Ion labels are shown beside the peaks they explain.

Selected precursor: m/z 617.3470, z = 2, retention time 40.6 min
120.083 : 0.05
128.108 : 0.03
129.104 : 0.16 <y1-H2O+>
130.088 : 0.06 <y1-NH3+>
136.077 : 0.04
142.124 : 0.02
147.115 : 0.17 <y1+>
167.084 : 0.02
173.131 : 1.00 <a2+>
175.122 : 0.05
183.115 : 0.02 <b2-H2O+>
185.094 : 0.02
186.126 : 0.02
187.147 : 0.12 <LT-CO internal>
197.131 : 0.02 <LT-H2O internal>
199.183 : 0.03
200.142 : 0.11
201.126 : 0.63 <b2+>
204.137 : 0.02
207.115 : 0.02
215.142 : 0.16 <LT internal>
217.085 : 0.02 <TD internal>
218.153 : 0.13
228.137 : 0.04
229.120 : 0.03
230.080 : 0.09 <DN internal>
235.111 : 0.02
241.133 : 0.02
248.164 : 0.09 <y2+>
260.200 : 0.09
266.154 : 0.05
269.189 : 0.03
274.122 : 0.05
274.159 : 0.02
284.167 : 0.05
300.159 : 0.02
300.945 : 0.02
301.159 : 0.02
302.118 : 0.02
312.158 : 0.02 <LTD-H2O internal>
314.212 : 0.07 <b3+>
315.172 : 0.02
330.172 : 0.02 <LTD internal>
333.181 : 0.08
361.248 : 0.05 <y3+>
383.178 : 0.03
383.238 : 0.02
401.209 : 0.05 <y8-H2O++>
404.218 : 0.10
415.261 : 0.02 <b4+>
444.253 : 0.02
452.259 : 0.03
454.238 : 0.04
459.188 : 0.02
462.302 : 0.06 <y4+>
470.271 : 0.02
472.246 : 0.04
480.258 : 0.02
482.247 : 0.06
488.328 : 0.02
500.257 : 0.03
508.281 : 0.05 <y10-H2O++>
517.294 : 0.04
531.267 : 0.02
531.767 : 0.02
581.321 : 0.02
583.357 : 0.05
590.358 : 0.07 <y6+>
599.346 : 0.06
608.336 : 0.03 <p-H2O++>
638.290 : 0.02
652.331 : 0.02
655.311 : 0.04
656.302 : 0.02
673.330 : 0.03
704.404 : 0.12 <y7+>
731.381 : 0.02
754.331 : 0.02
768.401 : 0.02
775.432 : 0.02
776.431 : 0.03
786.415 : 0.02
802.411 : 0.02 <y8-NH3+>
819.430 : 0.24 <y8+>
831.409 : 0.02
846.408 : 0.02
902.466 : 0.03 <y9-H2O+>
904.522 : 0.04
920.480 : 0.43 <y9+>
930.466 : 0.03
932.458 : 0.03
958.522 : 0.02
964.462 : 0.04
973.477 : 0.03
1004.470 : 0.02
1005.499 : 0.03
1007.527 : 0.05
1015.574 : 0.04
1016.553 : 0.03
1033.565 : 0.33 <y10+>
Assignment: SILTDNGATITK (0.99)
Precursor mass error: +14.8 ppm; Bond coverage: 9 of 11; Organism: Leuconostoc gasicomitatum

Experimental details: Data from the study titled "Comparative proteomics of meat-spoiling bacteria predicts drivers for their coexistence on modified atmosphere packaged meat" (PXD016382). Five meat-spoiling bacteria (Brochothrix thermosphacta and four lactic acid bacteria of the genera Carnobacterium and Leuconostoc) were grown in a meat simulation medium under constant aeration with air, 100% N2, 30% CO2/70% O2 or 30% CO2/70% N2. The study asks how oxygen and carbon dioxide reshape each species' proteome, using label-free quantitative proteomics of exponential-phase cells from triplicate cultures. Experimental condition: material: bacterial cells; medium: meat simulation medium; time: exponential growth phase. Digest: trypsin. Acquisition: HCD on Q Exactive HF-X.